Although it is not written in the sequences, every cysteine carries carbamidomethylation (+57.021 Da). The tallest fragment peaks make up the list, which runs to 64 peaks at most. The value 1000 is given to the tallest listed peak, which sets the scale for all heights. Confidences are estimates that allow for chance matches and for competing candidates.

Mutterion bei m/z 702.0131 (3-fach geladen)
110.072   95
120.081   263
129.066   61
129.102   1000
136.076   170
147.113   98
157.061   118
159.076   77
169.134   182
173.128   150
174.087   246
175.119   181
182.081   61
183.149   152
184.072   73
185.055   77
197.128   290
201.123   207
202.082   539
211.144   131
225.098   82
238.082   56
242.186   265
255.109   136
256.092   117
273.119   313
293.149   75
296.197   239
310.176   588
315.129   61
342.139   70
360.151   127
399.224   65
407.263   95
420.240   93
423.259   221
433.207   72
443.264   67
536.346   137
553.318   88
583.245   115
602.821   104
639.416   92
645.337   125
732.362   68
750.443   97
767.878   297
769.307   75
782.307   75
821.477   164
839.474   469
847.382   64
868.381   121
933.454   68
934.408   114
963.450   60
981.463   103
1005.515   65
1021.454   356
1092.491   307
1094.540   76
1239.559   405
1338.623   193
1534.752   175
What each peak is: 120.081 imm. F; 174.087 a2; 175.119 y1; 184.072 b2-18; 185.055 b2-17; 202.082 b2; 255.109 b3-18; 256.092 b3-17; 273.119 b3; 296.197 internal PVV; 342.139 b4-18; 360.151 b4; 407.263 internal PLPV; 443.264 internal PVVF; 732.362 y5; 767.878 y13^2; 847.382 y6; 1021.454 y8; 1092.491 y9; 1239.559 y10; 1338.623 y11; 1534.752 y13
Match: NSASPLPVVFASSDEK[+114.0429]ADR
Assignment confidence: 99%
Elemental formula: C89H142N26O33
Monoisotopic mass: 2103.0233 Da
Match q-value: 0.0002
Protein match: Putative fluoride ion transporter CrcB (A0A0F7STM8)
Stretches of unproven order: N1-S2, P5-L6, P7-V8, E15-D18

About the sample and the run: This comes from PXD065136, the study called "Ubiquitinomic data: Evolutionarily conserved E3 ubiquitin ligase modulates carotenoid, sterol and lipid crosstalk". The sample originates from Phaffia rhodozyma. Recorded for this sample: strain: CBS 6938; genotype: wild type; material: cells; time: 12 h culture; extract: K-ε-GG ubiquitin remnant peptide enrichment. The digestion used trypsin. Data were collected with HCD fragmentation on Q Exactive HF-X.